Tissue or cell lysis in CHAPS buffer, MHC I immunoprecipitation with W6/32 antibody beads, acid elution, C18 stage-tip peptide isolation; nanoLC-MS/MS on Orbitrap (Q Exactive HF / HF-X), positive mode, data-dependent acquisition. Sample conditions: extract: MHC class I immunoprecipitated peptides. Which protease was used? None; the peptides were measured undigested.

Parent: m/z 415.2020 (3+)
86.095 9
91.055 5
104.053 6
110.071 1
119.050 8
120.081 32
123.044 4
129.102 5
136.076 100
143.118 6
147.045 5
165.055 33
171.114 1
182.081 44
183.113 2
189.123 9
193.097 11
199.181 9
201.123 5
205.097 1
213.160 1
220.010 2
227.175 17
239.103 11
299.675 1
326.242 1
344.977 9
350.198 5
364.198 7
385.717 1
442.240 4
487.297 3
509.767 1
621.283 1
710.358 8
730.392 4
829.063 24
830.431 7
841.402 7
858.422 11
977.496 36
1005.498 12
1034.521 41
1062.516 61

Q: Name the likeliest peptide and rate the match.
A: AVRDREMFGY
Match probability: 0.99
Lower-ranked matches: none close

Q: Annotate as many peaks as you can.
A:
- M immonium, 104.05
- F immonium, 120.08
- Y immonium, 136.08
- a2, 143.12
- b2, 171.11
- y1, 182.08
- int(FG), 205.10
- y2, 239.10
- b5²⁺, 299.68
- b6²⁺, 364.20
- b4, 442.24
- b6-NH3, 710.36
- a7, 830.43
- b7-NH3, 841.40
- b7, 858.42
- a8, 977.50
- b8, 1005.50
- a9, 1034.52
- b9, 1062.52